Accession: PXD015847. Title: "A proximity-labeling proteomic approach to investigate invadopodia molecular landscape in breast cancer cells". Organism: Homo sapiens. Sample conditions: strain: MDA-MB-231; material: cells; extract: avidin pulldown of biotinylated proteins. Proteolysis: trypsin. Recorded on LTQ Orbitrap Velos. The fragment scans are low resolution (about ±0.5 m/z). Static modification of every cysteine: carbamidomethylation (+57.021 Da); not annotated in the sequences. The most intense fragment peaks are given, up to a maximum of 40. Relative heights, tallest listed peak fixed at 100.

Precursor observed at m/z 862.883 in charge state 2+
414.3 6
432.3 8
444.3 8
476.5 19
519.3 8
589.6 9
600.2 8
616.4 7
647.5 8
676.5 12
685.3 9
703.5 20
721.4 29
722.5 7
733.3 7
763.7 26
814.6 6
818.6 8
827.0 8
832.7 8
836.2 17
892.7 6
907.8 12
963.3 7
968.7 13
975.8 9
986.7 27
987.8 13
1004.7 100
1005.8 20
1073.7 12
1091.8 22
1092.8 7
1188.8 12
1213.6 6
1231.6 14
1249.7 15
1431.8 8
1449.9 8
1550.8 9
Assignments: y4 476.5 | y5 +L 589.6 | y6 +S 676.5 | y7 +S 763.7 | y9 +GS 907.8 | y10 +P 1004.7 | y11 +S 1091.8 | y13++ +SD 647.5 | b5 432.3 | b6 +S 519.3 | b8 +DS 721.4 | b14 1249.7 | b16 +SL 1449.9 | b17 +T 1550.8 | y8-H2O 832.7 | y10-H2O 986.7 | y11-H2O 1073.7 | y12-H2O 1188.8 | b5-H2O 414.3 | b7-H2O 616.4 | b8-H2O 703.5 | b14-H2O 1231.6 | b16-H2O 1431.8 | b8 isotope 722.5 | y10-H2O isotope 987.8 | y10 isotope 1005.8 | y11 isotope 1092.8
Suggested sequence: [Formyl]-GSSGDSDSPGSSSLSLTR - 65% or GS[Formyl]SGDSDSPGSSSLSLTR - 10% or GSS[Formyl]GDSDSPGSSSLSLTR - 10%
Too few site-determining ions to place the modification firmly.
From protein: SH3 and PX domain-containing protein 2A (SH3PXD2A, Q5TCZ1); Residues: 637-654; Organism: Homo sapiens; Measured neutral mass: 1723.751 Da